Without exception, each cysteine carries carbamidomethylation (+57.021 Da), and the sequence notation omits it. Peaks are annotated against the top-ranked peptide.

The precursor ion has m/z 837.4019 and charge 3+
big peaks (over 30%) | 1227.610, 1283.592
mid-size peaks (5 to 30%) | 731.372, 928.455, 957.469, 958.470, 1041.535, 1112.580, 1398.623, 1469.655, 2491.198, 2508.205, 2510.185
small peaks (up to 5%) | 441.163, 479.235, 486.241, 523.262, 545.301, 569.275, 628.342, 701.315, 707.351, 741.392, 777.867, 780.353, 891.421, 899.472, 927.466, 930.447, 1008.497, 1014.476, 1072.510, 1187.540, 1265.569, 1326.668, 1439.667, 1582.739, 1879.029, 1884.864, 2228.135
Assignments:
545.30,y4
731.37,y6 +GE
957.47,y8 +PE
479.24,y8 2+
1014.48,y9 +G
1283.59,y12 +PN(deam)G
1398.62,y13 +D
1469.66,y14 +A
1582.74,y15 +L
628.34,b6
928.46,b8 +NW
1041.54,b9 +L
1112.58,b10 +A
1227.61,b11 +D
1439.67,b13 +PN(deam)
1265.57,y12-H2O
2510.19,parent
Assignment: KIDAAQ(deam)NWLADPN(deam)GGPEGEEQIR
Certainty: low, 55%
Alternatives: KIDAAQN(deam)WLADPN(deam)GGPEGEEQIR (very low, 25%)
The doubt is over which residue is modified.
Precursor neutral mass: 2509.184 Da

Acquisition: organism=Homo sapiens. Digested with trypsin. The spectra were recorded on timsTOF Pro. Multiply charged fragments may be listed at their singly charged m/z, since the data were charge-deconvoluted.